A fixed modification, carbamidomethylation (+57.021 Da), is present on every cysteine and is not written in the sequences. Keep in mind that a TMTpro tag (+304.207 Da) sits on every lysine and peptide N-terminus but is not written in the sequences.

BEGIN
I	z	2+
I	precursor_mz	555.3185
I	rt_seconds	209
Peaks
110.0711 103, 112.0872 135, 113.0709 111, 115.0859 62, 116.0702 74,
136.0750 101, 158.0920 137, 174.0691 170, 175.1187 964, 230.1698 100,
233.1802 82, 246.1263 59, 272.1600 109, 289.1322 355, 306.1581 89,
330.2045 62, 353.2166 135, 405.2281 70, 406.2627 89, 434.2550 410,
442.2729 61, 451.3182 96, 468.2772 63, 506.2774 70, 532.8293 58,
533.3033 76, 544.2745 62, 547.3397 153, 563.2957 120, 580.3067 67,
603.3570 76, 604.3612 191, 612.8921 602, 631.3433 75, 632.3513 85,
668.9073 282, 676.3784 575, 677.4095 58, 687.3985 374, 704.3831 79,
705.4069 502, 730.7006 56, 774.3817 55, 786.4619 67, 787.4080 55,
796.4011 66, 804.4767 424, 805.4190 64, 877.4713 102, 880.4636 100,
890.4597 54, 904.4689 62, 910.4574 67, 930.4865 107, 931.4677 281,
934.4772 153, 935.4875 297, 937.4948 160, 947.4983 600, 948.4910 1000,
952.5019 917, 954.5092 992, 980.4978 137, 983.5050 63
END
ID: ELGTVMR
P(correct): 99%
Calculated mass: 1108.6235 Da | Error: -1.0 ppm | Intensity explained: 38% | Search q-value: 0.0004 | Precursor neutral mass: 1108.622 Da | Order taken from the database: none
Ion assignments: y1 at 175.1187 | y2 at 306.1581 | y3 at 405.2281 | y4 at 506.2774 | y5 at 563.2957 | y6 at 676.3784 | b1 at 434.2550 | b2 at 547.3397 | b3 at 604.3612 | b4 at 705.4069 | b5 at 804.4767 | y1-17 at 158.0920 | y2-17 at 289.1322 | b4-18 at 687.3985 | b5-18 at 786.4619 | a1 at 406.2627 | a4 at 677.4095 | internal LGT at 272.1600 | immonium R-17 at 112.0872

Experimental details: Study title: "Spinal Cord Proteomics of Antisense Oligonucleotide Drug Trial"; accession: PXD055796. Material from Homo sapiens was analysed. Conditions of this sample: run type: fraction series; material: spinal cord tissue; extract: high-pH reversed-phase peptide fraction; fraction: 86. The protease here was trypsin. Acquisition details: instrument Orbitrap Astral, fragmentation HCD.